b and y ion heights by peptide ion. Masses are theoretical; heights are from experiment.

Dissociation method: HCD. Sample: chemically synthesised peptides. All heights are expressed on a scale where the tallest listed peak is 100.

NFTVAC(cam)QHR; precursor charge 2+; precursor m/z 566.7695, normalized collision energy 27
ion at 175.119, 10 = y1+
ion at 262.119, 48 = b2+
ion at 312.178, 8 = y2+
ion at 336.156, 4 = y5++
ion at 363.166, 20 = b3+
ion at 385.690, 6 = y6++
ion at 436.214, 52 = y7++
ion at 440.236, 8 = y3+
ion at 509.748, 21 = y8++
ion at 533.272, 5 = b5+
ion at 600.267, 24 = y4+
ion at 671.304, 85 = y5+
ion at 770.373, 61 = y6+
ion at 871.420, 100 = y7+
ion at 958.420, 4 = b8+

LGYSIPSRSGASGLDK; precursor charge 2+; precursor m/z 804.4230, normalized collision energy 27
ion at 147.113, 33 = y1+
ion at 262.140, 21 = y2+
ion at 334.176, 11 = b3+
ion at 421.208, 12 = b4+
ion at 537.781, 20 = y11++
ion at 594.323, 7 = y12++
ion at 637.839, 11 = y13++
ion at 719.370, 17 = y14++
ion at 747.881, 24 = y15++
ion at 977.501, 7 = y10+
ion at 1074.554, 100 = y11+
ion at 1187.638, 9 = y12+
ion at 1274.670, 12 = y13+
ion at 1346.706, 8 = b14+
ion at 1461.733, 16 = b15+

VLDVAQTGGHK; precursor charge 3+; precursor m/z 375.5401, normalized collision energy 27
ion at 147.113, 32 = y1+
ion at 213.160, 21 = b2+
ion at 250.135, 5 = y5++
ion at 284.172, 5 = y2+
ion at 314.164, 5 = y6++
ion at 328.187, 27 = b3+
ion at 341.193, 4 = y3+
ion at 349.683, 25 = y7++
ion at 398.215, 28 = y4+
ion at 399.217, 29 = y8++
ion at 427.255, 7 = b4+
ion at 456.730, 43 = y9++
ion at 498.292, 10 = b5+
ion at 499.262, 55 = y5+
ion at 513.272, 30 = y10++
ion at 627.321, 25 = y6+
ion at 698.358, 100 = y7+
ion at 797.426, 16 = y8+
ion at 912.453, 7 = y9+

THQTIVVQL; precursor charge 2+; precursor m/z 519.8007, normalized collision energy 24
ion at 132.102, 35 = y1+
ion at 239.114, 2 = b2+
ion at 260.160, 41 = y2+
ion at 291.156, 2 = b5++
ion at 340.690, 16 = b6++
ion at 359.229, 13 = y3+
ion at 367.172, 3 = b3+
ion at 390.224, 32 = b7++
ion at 454.253, 16 = b8++
ion at 458.297, 3 = y4+
ion at 468.220, 6 = b4+
ion at 581.304, 27 = b5+
ion at 680.373, 100 = b6+
ion at 779.441, 76 = b7+

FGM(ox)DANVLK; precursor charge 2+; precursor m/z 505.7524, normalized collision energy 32
ion at 147.113, 100 = y1+
ion at 205.097, 19 = b2+
ion at 260.197, 18 = y2+
ion at 352.133, 6 = b3+
ion at 359.265, 4 = y3+
ion at 403.707, 8 = y7++
ion at 432.218, 5 = y8++
ion at 467.159, 6 = b4+
ion at 473.308, 5 = y4+
ion at 544.345, 11 = y5+
ion at 659.372, 34 = y6+
ion at 806.408, 20 = y7+
ion at 863.429, 45 = y8+

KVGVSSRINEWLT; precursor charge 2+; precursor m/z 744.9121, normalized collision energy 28
ion at 120.066, 6 = y1+
ion at 228.171, 11 = b2+
ion at 233.150, 10 = y2+
ion at 285.192, 2 = b3+
ion at 384.261, 5 = b4+
ion at 419.229, 2 = y3+
ion at 471.280, 3 = b9++
ion at 535.801, 22 = b10++
ion at 548.271, 1 = y4+
ion at 628.841, 61 = b11++
ion at 685.383, 100 = b12++
ion at 714.426, 7 = b7+
ion at 827.510, 3 = b8+
ion at 931.500, 1 = y7+
ion at 941.553, 3 = b9+
ion at 1018.532, 3 = y8+
ion at 1070.595, 13 = b10+
ion at 1105.564, 16 = y9+
ion at 1204.632, 3 = y10+
ion at 1256.675, 8 = b11+
ion at 1261.654, 34 = y11+
ion at 1360.722, 10 = y12+

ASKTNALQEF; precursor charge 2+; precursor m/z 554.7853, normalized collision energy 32
ion at 159.076, 7 = b2+
ion at 166.086, 100 = y1+
ion at 287.171, 2 = b3+
ion at 295.129, 11 = y2+
ion at 343.695, 6 = b7++
ion at 388.219, 5 = b4+
ion at 407.725, 5 = b8++
ion at 423.187, 7 = y3+
ion at 472.246, 4 = b9++
ion at 502.262, 7 = b5+
ion at 536.271, 2 = y4+
ion at 573.299, 35 = b6+
ion at 607.309, 1 = y5+
ion at 686.383, 24 = b7+
ion at 814.442, 13 = b8+
ion at 943.484, 6 = b9+
ion at 950.494, 3 = y8+
ion at 1037.526, 1 = y9+